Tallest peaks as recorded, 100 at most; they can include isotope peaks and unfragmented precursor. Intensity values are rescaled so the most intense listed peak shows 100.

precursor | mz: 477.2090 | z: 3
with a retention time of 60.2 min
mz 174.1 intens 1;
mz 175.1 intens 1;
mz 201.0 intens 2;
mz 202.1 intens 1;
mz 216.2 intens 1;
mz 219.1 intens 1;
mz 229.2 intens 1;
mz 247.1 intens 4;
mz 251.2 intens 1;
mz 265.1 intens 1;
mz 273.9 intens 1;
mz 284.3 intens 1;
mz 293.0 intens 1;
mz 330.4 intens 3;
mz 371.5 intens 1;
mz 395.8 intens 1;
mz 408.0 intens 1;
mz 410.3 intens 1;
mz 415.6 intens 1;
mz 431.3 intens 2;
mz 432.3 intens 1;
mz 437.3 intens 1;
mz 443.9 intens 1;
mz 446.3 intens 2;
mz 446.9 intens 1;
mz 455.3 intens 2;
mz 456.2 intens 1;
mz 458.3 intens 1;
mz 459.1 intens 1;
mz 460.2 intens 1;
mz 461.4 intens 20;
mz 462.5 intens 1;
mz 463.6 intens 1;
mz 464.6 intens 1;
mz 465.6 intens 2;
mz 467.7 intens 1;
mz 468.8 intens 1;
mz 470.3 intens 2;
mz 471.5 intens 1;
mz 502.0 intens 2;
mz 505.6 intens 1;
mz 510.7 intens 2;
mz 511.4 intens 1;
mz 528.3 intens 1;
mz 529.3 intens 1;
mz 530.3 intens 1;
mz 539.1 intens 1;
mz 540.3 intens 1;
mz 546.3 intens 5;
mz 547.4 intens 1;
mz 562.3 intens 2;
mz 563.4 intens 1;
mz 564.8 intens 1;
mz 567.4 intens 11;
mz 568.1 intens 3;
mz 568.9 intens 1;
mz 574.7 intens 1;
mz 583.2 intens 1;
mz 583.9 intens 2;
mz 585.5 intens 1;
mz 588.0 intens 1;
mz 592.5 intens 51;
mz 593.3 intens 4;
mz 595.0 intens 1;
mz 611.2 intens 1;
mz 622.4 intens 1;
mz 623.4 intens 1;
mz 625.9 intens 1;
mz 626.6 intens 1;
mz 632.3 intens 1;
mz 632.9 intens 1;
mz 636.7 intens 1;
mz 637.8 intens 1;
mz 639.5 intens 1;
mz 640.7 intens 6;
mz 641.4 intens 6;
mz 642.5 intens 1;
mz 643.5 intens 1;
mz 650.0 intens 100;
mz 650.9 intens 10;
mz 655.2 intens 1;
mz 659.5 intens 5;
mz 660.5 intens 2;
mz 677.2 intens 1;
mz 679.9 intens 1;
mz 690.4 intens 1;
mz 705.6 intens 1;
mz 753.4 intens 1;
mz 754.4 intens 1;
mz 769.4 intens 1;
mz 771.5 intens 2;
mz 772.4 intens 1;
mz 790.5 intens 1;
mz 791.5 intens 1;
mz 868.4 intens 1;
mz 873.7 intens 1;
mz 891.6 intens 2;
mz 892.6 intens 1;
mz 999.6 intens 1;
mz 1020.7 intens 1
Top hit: MDYETMLDFHK
Est. probability: 0.99
Error: -0.1 ppm | Intensity explained: 58% | Cleavages seen: 6 of 10 | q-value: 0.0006 | From protein: Glucose-1-phosphate adenylyltransferase (glgC, A0A1M5XXM6) | Taxon: Butyrivibrio fibrisolvens | Measured neutral mass: 1428.605 Da | Order taken from the database: T5-M6, D8-K11
Peak labels: 650.0 y10++; 592.5 y9++; 546.3 y4; 659.5 y5; 247.1 b2; 330.4 y5++; 510.7 y8++; 446.3 y7++; 660.5 y5 M+1; 547.4 y4 M+1

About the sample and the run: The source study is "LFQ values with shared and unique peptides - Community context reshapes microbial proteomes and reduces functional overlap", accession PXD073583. Conditions of this sample: medium: YCFA medium. The enzyme used for digestion was trypsin. Fragmentation | CID. Fragments were measured at unit resolution, so match them within 0.5 m/z.